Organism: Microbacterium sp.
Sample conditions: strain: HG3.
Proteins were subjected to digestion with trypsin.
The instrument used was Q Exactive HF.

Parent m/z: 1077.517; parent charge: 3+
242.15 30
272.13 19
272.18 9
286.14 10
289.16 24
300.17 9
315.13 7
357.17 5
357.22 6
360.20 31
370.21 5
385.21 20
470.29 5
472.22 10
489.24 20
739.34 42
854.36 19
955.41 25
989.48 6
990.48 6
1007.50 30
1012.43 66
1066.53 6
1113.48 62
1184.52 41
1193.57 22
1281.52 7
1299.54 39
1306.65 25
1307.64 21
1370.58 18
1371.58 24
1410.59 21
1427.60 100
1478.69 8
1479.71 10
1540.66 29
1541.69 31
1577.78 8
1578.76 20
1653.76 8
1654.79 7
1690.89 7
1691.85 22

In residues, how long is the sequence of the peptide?
The peptide is 32 residues long.

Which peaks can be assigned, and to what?
mz,ion
1427.60,y14+
1012.43,y9+
1113.48,y10+
739.34,y6+
1184.52,y11+
1299.54,y12+
360.20,y3+
242.15,b3+
1007.50,b11+
955.41,y8+
1306.65,b13+
289.16,y2+
1371.58,y13+ isotope
1193.57,b12+
1410.59,y14-NH3+
1578.76,y31-NH3++
489.24,y4+
385.21,int. IGDV
272.13,int. GDV
854.36,y7+
1370.58,y13+
286.14,int. IGD
472.22,y4-NH3+
272.18,int. WI-CO
300.17,int. WI
1653.76,y16+
1478.69,b15+
1577.78,b16+
990.48,b11-H2O+ isotope
989.48,b11-H2O+
370.21,b4+

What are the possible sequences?
GALQGEGAHSVWIGDVLIGADATGTDSYEANR
ID confidence: 0.99

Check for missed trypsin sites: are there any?
Missed sites: 0.